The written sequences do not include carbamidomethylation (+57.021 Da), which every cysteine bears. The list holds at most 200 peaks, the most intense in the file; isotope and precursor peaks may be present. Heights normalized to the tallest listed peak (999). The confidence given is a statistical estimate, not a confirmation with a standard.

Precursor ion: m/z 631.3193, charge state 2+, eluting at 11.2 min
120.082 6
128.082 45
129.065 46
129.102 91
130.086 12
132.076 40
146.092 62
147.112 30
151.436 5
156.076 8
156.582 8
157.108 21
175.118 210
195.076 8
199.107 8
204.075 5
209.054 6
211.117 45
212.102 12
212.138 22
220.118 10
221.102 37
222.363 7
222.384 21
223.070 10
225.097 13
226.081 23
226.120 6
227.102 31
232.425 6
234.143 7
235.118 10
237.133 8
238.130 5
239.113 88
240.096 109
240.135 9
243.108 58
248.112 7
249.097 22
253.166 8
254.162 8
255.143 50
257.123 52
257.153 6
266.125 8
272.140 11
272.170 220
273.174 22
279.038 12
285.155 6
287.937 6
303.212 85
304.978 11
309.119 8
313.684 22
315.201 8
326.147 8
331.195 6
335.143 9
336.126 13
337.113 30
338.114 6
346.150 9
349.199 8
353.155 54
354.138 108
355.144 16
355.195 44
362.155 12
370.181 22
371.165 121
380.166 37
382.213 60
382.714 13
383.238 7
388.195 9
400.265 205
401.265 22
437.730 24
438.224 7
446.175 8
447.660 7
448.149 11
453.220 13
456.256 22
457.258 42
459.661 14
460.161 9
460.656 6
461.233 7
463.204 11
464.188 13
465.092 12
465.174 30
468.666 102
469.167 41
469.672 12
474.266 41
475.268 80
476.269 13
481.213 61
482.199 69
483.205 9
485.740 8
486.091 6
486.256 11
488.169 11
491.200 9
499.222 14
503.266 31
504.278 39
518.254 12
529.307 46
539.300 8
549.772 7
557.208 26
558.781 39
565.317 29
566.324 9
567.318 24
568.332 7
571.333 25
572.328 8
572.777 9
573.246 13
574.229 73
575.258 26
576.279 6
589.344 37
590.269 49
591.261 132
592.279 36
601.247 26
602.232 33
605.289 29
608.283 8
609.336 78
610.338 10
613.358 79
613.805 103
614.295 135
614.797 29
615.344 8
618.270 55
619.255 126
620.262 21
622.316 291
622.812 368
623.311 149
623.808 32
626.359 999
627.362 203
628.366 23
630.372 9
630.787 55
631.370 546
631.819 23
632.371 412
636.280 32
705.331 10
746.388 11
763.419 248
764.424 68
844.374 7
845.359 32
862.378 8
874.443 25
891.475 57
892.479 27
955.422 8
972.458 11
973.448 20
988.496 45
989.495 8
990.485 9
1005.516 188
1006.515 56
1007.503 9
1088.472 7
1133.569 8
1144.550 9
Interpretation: QQNQHPEKPR
Match confidence: 0.99
Modifications: none
Formula: C52H84N20O17
Monoisotopic mass: 1260.6323 Da
Explained intensity: 58%
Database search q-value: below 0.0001
Species: Mus musculus
Order taken from the database: none
Fragment assignments:
ion	m/z
y(1)-18	157.11
y(1)	175.12
int. PE-28	199.11
int. PE	227.10
int. HP	235.12
int. QH-28	238.13
b(2)-18	239.11
b(2)-17	240.10
int. QN	243.11
y(2)-18	254.16
y(2)-17	255.14
b(2)	257.12
int. QH	266.13
y(2)	272.17
y(2) 13C	273.17
y(5)(2+)	313.68
b(3)-18	353.16
b(3)-17	354.14
b(3)-17 13C	355.14
int. PEK	355.20
b(3)	371.17
int. NQH	380.17
y(6)(2+)	382.21
y(6)(2+) 13C	382.71
y(3)-17	383.24
y(3)	400.27
y(3) 13C	401.27
y(7)-17(2+)	437.73
b(4)-18	481.21
b(4)-17	482.20
b(4)-17 13C	483.21
b(4)	499.22
y(8)(2+)	503.27
y(4)	529.31
y(9)-17(2+)	558.78
a(5)	608.28
y(5)-17	609.34
y(5)-17 13C	610.34
b(5)-18	618.27
b(5)-17	619.26
b(5)-17 13C	620.26
precursor-18(2+)	622.32
precursor-17(2+)	622.81
precursor-17(2+) 13C	623.31
precursor-17(2+) 13C2	623.81
y(5)	626.36
y(5) 13C	627.36
y(5) 13C2	628.37
b(5)	636.28
y(6)-17	746.39
y(6)	763.42
y(6) 13C	764.42
b(7)	862.38
y(7)-17	874.44
y(7)	891.48
y(7) 13C	892.48
b(8)-18	972.46
b(8)-17	973.45
y(8)-17	988.50
y(8)-17 13C	989.50
y(8)	1005.52
y(8) 13C	1006.52
y(9)	1133.57

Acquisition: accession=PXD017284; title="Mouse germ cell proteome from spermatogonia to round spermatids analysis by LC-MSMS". The sample analysed here came from Mus musculus. Enzymatic digestion was performed using trypsin. Spectra from Q Exactive HF, fragmentation method HCD.